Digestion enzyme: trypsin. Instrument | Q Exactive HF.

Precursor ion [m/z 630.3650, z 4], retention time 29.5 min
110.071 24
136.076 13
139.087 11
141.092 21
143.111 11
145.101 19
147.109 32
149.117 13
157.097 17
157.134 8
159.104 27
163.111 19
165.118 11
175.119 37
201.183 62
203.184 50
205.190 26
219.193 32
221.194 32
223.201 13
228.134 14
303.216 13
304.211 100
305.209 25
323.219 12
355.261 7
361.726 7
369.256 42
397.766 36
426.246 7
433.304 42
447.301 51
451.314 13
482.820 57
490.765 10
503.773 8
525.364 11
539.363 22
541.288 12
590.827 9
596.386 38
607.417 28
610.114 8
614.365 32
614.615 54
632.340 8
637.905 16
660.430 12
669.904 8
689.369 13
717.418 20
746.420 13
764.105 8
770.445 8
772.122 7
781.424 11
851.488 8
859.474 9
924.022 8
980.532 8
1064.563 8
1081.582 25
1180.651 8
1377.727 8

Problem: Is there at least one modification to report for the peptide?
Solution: Yes, it has an iTRAQ 8-plex tag on the N-terminus, an iTRAQ 8-plex tag on K1, oxidation on M7 and an iTRAQ 8-plex tag on K13.

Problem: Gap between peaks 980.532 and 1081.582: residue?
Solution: Gap: 101.050 | Match: threonine (T) | Residue mass: 101.048

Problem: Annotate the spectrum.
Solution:
y1 +R: 175.119
y2 +K[+304.2054]: 607.417
y2++: 304.211
y3++ +D: 361.726
y4 +E: 851.488
y4++: 426.246
y5 +E: 980.532
y5++: 490.765
y6 +T: 1081.582
y6++: 541.288
y7 +V: 1180.651
y7++: 590.827
b1++ +[+304.2054]-K[+304.2054]: 369.256
b2++ +G: 397.766
b3++ +V: 447.301
b4++ +A: 482.820
b5++ +I: 539.363
b6++ +N: 596.386
b7++ +M[+15.9949]: 669.904
y6-NH3: 1064.563
y9-CH4SO: 1377.727
parent-CH4SO++++: 614.365
int(GVA): 228.134
tag ion: 305.209
parent-CH4SO++++ iso1: 614.615

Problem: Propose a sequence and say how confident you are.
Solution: {"[+304.2054]-K[+304.2054]GVAINM[+15.9949]VTEEDK[+304.2054]R": 0.99}

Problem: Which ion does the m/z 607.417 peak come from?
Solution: The annotation at m/z 607.417 is y2, which stands for the last 2 residues (KR), charge 1+.

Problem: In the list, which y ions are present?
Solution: y1, y2, y3, y4, y5, y6 and y7.

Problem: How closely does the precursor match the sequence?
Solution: Against the calculated m/z of 630.3661, the error is -1.7 ppm.